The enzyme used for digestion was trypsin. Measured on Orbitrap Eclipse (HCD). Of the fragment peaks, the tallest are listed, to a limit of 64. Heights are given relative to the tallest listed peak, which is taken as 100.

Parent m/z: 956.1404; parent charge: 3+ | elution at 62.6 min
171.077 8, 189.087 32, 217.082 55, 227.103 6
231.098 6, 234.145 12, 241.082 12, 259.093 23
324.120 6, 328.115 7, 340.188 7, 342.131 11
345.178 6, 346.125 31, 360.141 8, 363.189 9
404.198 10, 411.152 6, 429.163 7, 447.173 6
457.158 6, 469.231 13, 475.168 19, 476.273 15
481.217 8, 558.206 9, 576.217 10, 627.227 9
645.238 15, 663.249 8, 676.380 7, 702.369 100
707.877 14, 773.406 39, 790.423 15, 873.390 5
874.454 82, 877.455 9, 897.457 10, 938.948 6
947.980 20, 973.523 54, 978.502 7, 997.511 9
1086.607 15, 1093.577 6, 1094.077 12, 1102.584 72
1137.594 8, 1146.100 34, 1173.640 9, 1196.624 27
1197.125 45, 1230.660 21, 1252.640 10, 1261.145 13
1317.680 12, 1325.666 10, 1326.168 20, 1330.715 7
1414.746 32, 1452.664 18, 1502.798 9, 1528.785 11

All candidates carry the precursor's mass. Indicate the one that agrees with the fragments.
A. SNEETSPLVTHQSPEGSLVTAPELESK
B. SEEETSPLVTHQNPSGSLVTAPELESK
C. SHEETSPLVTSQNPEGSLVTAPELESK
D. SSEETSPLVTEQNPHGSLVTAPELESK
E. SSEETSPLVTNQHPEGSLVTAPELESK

Option B. The matched b and y ions number 10 for A, 28 for B, 10 for C, 10 for D and 10 for E.

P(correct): 0.99
Assignments: 234.145 (y2 +SK); 363.189 (y3 +E); 476.273 (y4 +L); 702.369 (y6 +PE); 773.406 (y7 +A); 874.454 (y8 +T); 973.523 (y9 +V); 1086.607 (y10 +L); 1173.640 (y11 +S); 1230.660 (y12 +G); 1414.746 (y14 +PS); 707.877 (y14^2); 1528.785 (y15 +N); 897.457 (y17^2 +HQ); 947.980 (y18^2 +T); 997.511 (y19^2 +V); 1102.584 (y21^2 +PL); 1146.100 (y22^2 +S); 1196.624 (y23^2 +T); 1261.145 (y24^2 +E); 1325.666 (y25^2 +E); 217.082 (b2 +SE); 346.125 (b3 +E); 475.168 (b4 +E); 576.217 (b5 +T); 663.249 (b6 +S); 873.390 (b8 +PL); 1452.664 (b13); 345.178 (y3-H2O); 1093.577 (y21-H2O^2); 1094.077 (y21-NH3^2); 1137.594 (y22-NH3^2); 1252.640 (y24-NH3^2); 328.115 (b3-H2O); 457.158 (b4-H2O); 558.206 (b5-H2O); 645.238 (b6-H2O); 189.087 (a2); 447.173 (a4); 227.103 (int PE); 231.098 (int ET); 241.082 (int EE-H2O); 259.093 (int EE); 340.188 (int PEL); 342.131 (int EET-H2O); 360.141 (int EET); 469.231 (int PELE); 481.217 (int THQN); 676.380 (int PLVTHQ); 1197.125 (y23^2 M+1); 1326.168 (y25^2 M+1)